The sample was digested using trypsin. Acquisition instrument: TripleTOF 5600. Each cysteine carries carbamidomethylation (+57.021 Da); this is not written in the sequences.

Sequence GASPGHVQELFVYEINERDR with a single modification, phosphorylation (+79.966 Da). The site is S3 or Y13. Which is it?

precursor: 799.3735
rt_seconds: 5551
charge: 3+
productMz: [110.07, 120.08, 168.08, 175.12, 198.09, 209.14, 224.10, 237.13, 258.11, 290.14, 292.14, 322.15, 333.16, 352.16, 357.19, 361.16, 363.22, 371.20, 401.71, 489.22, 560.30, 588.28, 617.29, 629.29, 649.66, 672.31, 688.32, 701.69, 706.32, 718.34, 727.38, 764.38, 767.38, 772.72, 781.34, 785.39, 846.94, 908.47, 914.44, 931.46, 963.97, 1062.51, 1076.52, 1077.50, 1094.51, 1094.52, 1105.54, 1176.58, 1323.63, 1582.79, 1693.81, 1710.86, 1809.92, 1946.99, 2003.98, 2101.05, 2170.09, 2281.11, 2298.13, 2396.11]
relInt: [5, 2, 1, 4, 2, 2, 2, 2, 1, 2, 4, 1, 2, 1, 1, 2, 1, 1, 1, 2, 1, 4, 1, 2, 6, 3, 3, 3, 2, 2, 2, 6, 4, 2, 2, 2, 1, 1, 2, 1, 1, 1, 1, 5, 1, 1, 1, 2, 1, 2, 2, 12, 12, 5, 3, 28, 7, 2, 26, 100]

Evidence: y13 at 1710.86, y14 at 1809.92 and y17 at 2101.05. Fits S3. Does not fit Y13. So it is S3: GAS(+79.97)PGHVQELFVYEINERDR.

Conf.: almost certain, 99%
Peaks accounted for:
110.07	immonium H
120.08	immonium F
175.12	y1
198.09	b3-H3PO4
290.14	y2
292.14	int(PGH)
352.16	b5-H3PO4
401.71	y6^2+
489.22	b6-H3PO4
588.28	b7-H3PO4
672.31	y5-NH3
727.38	y11^2+
785.39	y6-NH3
914.44	y7-NH3
931.46	y7
1062.51	b19-H3PO4^2+
1076.52	y8-H2O
1077.50	y8-NH3
1094.52	y8
1105.54	b11-H3PO4
1176.58	y9-NH3
1323.63	y10-NH3
1582.79	y12
1693.81	y13-NH3
1710.86	y13
1809.92	y14
1946.99	y15
2003.98	y16
2101.05	y17
2170.09	y18-H3PO4
2396.11	p